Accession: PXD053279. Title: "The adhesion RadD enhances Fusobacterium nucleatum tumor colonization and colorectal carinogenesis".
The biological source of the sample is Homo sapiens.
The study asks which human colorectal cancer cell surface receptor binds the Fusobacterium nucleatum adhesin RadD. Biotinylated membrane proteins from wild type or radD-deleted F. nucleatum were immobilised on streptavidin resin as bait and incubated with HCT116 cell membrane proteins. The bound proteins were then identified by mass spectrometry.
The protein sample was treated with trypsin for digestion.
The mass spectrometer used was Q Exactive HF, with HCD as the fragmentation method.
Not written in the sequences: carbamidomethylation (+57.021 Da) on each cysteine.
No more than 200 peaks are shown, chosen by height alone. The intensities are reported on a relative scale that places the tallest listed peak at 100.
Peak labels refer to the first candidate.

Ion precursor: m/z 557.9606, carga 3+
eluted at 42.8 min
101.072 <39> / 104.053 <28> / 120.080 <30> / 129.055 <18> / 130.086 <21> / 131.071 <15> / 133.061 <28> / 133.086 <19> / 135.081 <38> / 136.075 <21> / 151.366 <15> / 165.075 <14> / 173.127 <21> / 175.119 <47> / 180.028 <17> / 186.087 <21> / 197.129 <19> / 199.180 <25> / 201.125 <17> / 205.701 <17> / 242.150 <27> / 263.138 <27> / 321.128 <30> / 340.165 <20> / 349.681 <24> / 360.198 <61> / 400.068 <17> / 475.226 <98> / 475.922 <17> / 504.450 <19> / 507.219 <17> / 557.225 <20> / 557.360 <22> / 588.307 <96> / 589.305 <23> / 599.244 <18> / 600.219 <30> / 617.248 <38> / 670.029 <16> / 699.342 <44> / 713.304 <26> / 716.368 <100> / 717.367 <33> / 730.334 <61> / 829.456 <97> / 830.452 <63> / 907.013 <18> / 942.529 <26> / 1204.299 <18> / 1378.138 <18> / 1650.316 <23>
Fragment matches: y1 175.12; y3 360.20; y4 475.23; y5 588.31; y6 716.37; y7 829.46; y8 942.53; b6 617.25; b7 730.33; y6-NH3 699.34; y6-H2O^2 349.68; b6-H2O 599.24; b6-NH3 600.22; b7-NH3 713.30; internal NA 186.09; internal LQ 242.15; immonium Q 101.07; y6 iso1 717.37; y7 iso1 830.45
Matches:
1) TTDNANILLQIDNAR	confident
Modified residues: none | Mass error: +0.7 ppm | Intensity explained: 59% | Backbone bonds with an ion: 8 of 14 | Protein match: Keratin, type I cytoskeletal 10 (KRT10, P13645) | Residues: 214-228 | Neutral mass: 1670.860 Da | Cleavage: one end was not made by the enzyme | Order not shown by the fragments: T1-N6, N13-A14